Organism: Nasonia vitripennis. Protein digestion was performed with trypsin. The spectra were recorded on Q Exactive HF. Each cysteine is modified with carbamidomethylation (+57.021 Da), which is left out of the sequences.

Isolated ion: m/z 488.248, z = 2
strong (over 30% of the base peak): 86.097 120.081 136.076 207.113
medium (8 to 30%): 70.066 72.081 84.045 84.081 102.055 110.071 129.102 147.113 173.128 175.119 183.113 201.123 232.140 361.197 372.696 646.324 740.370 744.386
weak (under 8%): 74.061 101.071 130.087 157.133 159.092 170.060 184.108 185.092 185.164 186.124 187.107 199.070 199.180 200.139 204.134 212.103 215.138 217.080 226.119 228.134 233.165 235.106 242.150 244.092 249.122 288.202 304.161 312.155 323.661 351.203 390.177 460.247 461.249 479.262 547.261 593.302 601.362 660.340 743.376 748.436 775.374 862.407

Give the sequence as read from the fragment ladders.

The precursor is at m/z 488.248, its charge is 2+, and its neutral mass is 974.481 Da.

y ions: C-terminus first, starting mass water plus a proton (19.018):
y1 175.119: +156.101 = R
y2 361.197: +186.078 = W
y? 547.261: +186.064 = a gap, perhaps W, or A + D, or E + G
y? 646.324: +99.063 = V
y? 775.374: +129.050 = E
y? 862.407: +87.033 = S
Difference between MH+ and the last y ion: 113.08 = L/I

Sequence with mass gaps: LSEV[gap 186.064]WR. I and L are not distinguished.

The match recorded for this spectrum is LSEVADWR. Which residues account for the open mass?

186.064 Da is AD, whose residues add up to 186.064.
Peptide mass: 974.482 Da (calculated).

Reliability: very high, 99%
Annotation: y1 at 175.119 | y2 at 361.197 | y4 at 547.261 | y5 at 646.324 | y6 at 775.374 | y7 at 862.407 | b2 at 201.123 | b2-18 at 183.113 | b3-18 at 312.155 | a2 at 173.128 | imm V at 72.081 | imm E-18 at 84.045 | imm L/I at 86.097 | imm E at 102.055 | imm W at 159.092
Probable co-eluting peptide: AYFNQFGK, 2+, precursor 487.74. Ions: y1 at 147.113 | y2 at 204.134 | b2 at 235.106 | y3 at 351.203 | y4 at 479.262 | y5 at 593.302 | y6 at 740.370